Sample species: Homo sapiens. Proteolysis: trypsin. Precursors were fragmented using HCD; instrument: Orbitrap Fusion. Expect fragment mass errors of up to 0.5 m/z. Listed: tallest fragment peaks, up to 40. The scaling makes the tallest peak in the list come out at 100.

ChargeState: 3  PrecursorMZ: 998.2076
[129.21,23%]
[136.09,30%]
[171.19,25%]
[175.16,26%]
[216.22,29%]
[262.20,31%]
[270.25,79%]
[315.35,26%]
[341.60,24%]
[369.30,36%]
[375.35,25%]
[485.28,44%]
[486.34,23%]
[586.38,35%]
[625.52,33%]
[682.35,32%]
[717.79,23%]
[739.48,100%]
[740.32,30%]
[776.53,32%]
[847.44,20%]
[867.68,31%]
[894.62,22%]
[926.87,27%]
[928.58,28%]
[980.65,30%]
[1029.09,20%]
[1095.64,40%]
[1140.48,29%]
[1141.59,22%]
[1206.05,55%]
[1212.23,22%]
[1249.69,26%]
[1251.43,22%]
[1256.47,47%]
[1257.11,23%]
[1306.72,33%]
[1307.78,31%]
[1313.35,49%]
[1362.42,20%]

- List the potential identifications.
  GLVVLTPERSYTLEQGPGDLQGPPIISR
How sure: 99%

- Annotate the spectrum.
  136.09 = immonium Y; 171.19 = b2; 175.16 = y1; 262.20 = y2; 270.25 = b3; 369.30 = b4; 375.35 = y3; 625.52 = y12++; 682.35 = y6; 717.79 = y14++; 739.48 = y7; 740.32 = y7 iso1; 867.68 = y8; 980.65 = y9; 1095.64 = y10; 1206.05 = y22++; 1249.69 = y12; 1256.47 = y23++; 1306.72 = y13; 1307.78 = y13 iso1; 1362.42 = y25++

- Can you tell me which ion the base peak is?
  The identity of the m/z 739.48 peak is y7: the last 7 residues (GPPIISR), charge 1+.

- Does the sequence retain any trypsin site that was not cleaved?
  Yes; the enzyme missed 1, after R9.